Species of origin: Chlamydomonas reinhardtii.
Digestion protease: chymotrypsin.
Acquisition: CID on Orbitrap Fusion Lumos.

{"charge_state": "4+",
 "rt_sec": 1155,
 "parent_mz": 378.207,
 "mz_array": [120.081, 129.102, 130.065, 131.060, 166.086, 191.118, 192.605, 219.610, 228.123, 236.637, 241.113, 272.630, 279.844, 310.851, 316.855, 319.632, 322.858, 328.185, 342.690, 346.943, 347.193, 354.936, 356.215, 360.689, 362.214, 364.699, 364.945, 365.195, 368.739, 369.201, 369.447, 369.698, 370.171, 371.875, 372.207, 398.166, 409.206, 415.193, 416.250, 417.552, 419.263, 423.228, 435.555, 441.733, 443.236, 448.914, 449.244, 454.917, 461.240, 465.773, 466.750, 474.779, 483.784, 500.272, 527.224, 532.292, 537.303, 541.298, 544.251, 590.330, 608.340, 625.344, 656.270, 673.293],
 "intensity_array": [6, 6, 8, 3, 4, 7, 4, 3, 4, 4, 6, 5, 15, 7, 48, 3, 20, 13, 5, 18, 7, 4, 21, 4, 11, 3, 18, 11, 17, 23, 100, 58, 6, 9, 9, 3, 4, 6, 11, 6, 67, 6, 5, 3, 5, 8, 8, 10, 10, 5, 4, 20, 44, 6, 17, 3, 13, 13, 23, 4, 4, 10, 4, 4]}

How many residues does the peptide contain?
The peptide has 12 residues.

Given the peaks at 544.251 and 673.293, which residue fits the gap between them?
The spacing comes out at 129.042. That corresponds to glutamate (E), residue mass 129.043.

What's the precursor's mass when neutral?
Neutral mass: 1508.799 Da; formula: (m/z − 1.00728) × 4.

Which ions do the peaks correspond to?
120.081  immonium F
166.086  y_1
272.630  b_4²⁺
279.844  y_7³⁺
322.858  y_8³⁺
368.739  y_6²⁺
419.263  y_7²⁺
423.228  y_10³⁺
448.914  b_11³⁺
449.244  b_11³⁺+i
461.240  y_11³⁺
474.779  y_8-H2O²⁺
483.784  y_8²⁺
527.224  b_4-NH3
532.292  y_9-H2O²⁺
541.298  y_9²⁺
544.251  b_4
656.270  b_5-NH3
673.293  b_5

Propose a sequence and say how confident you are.
KNWDETVKKSKF
Confidence: confident

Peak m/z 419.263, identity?
m/z 419.263, ion y_7²⁺, the last 7 residues (TVKKSKF), charge 2+.

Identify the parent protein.
Protein disulfide-isomerase (PDI, O48949), residues 57 to 68.